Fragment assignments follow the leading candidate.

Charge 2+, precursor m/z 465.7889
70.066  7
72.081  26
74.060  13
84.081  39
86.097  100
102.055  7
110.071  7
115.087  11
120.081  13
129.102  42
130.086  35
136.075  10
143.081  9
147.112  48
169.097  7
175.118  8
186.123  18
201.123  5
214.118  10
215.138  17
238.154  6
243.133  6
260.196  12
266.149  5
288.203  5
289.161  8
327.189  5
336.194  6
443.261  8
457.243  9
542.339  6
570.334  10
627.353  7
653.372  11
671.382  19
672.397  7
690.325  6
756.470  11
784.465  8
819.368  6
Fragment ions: 147.112 y1 | 260.196 y2 | 570.334 b5 | 671.382 b6 | 336.194 b6²⁺ | 784.465 b7 | 129.102 y1-H2O | 130.086 y1-NH3 | 653.372 b6-H2O | 327.189 b6-H2O²⁺ | 74.060 a1 | 542.339 a5 | 756.470 a7 | 215.138 int. LT | 84.081 immonium K-NH3 | 86.097 immonium L/I
Best hit: TRAQLTLK
Confidence: near certain
PTMs: none
Formula: C40H75N13O12
Calculated mass: 929.5658 Da
Intensity explained: 64%
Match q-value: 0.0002
Protein: Large ribosomal subunit protein eL42A (RPL42A, P0CX27)
Protein's organism: Saccharomyces cerevisiae
Observed mass: 929.563 Da
Residues whose order the peaks leave open: T1-L5

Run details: Species: Saccharomyces cerevisiae. Conditions of this sample: strain: S288c (ATCC 204508); material: tryptic digest of whole cells with spiked-in protein digests; spike-in mixture: sample 1. Protease for the digest: trypsin. Fragmentation: HCD; instrument: Q Exactive.